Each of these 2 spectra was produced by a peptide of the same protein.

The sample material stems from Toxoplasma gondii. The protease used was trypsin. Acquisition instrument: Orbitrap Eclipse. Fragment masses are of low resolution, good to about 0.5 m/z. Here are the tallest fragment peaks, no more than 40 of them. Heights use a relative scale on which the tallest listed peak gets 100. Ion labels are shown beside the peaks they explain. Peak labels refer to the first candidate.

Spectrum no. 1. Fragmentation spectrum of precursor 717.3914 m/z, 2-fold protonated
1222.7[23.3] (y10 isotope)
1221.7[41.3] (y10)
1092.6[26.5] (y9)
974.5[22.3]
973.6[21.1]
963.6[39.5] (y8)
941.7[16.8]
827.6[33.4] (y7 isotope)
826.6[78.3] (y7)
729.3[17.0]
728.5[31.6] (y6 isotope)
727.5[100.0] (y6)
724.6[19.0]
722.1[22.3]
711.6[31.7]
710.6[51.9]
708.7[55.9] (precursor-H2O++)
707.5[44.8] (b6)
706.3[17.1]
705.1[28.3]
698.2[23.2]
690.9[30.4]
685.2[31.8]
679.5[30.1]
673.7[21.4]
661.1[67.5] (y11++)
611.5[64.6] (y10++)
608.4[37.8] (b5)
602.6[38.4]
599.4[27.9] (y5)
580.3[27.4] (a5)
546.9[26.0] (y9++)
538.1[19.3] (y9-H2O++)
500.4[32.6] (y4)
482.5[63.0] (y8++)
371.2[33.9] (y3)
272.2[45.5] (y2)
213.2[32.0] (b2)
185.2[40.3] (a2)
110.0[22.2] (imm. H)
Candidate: IVEEHVQVEVPR, 0.99

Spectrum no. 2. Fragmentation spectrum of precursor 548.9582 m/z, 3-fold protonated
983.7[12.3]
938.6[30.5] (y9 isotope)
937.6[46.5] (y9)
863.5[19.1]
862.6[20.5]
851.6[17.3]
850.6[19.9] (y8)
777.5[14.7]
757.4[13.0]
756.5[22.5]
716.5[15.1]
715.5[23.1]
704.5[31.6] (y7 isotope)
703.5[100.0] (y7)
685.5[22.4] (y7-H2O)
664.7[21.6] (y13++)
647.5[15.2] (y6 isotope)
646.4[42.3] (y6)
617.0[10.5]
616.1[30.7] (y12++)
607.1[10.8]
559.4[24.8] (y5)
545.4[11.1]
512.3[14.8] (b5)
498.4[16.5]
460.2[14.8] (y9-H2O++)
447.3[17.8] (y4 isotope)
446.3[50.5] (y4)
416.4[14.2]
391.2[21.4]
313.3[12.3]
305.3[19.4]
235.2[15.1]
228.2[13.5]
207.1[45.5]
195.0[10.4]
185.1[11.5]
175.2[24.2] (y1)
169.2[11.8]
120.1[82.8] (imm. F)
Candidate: ETSPPPVSFGSLSALR, 0.99

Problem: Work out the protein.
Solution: Alveolin domain containing intermediate filament IMC9 (ALV6, S8EUK4).

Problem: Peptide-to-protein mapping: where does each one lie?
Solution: ETSPPPVSFGSLSALR (228-243), IVEEHVQVEVPR (564-575).

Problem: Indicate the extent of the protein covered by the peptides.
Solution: A total of 28 of 726 residues (4%).